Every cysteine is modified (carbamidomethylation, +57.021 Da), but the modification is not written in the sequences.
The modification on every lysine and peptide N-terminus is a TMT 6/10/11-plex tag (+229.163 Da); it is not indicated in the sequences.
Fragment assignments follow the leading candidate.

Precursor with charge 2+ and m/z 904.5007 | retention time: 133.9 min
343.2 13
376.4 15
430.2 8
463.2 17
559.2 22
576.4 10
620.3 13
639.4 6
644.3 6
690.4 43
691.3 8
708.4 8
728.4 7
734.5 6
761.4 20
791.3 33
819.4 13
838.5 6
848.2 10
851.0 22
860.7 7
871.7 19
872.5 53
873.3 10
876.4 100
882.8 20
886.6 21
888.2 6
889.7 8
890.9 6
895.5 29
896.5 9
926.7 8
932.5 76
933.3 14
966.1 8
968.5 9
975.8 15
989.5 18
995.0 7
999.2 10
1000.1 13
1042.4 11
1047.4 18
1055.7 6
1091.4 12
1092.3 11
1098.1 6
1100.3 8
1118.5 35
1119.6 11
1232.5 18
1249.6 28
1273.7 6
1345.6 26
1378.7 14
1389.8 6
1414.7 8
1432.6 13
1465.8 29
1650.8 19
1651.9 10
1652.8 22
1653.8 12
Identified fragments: 343.2 is b1, 376.4 is y1, 430.2 is b2, 463.2 is y2, 559.2 is b3, 576.4 is y3, 690.4 is y4 or b4, 761.4 is b5, 819.4 is y5, 876.4 is b6, 895.5 is prec-H2O(2+), 932.5 is y6, 933.3 is y6+i, 989.5 is b7, 1118.5 is y8, 1119.6 is y8+i, 1232.5 is b9, 1249.6 is y9, 1345.6 is b10, 1378.7 is y10, 1414.7 is b11-H2O, 1432.6 is b11, 1465.8 is y11
Proposed peptide: LSEMADLENLSK (99%)
Mods: only the fixed ones | Formula: C72[13C]8H136N16[15N]2O26S | Calculated monoisotopic mass: 1806.9803 Da | Precursor mass error: +3.6 ppm | Matched intensity: 54% | Source protein: ABC-type organic anion transporter ABCA8 (ABCA8, O94911) | Measured neutral mass: 1806.987 Da | Order not fixed by the main ion series: E8-N9

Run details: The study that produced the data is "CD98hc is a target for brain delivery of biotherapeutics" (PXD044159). The sample was obtained from Homo sapiens. The sample was digested using trypsin. Instrument: Orbitrap Fusion (fragmentation by CID). Fragment m/z values are accurate only to about 0.5.